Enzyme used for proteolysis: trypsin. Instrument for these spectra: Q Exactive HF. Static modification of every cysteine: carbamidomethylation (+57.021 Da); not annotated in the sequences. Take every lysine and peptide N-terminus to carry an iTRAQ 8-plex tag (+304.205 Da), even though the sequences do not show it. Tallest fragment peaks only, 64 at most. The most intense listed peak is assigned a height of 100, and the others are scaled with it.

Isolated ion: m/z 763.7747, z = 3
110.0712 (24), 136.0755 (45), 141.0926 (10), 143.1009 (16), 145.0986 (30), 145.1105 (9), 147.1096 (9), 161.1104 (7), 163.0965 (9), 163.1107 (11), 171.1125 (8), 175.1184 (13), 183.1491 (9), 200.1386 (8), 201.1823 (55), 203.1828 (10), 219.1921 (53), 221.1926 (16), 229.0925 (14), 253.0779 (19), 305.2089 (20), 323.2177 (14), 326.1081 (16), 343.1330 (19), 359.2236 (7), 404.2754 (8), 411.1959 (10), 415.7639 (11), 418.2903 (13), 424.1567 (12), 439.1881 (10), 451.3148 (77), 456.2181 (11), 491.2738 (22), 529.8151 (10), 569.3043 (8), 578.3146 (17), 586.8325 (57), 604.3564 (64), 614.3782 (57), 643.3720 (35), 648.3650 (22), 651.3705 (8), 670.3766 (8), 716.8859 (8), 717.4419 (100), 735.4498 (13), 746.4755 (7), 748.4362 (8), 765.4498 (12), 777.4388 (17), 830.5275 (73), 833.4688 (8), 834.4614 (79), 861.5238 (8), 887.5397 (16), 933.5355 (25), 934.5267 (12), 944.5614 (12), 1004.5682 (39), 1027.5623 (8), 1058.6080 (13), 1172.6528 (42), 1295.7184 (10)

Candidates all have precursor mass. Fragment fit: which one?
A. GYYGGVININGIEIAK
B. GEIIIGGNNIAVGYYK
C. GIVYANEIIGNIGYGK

B, that is, GEIIIGGNNIAVGYYK. Matched b and y ions per candidate: 1 for A, 14 for B and 1 for C.

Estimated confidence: 0.99
Labelled peaks:
b4: 717.44
y4: 834.46
y1: 451.31
b5: 830.53
b3: 604.36
y2: 614.38
Y immonium: 136.08
b9: 1172.65
y6: 1004.57
y5: 933.54
b2: 491.27
intact tag: 305.21
GGNN internal: 343.13
y3: 777.44
b6: 887.54
NN internal: 229.09
b8: 1058.61
b7: 944.56
IG internal: 171.11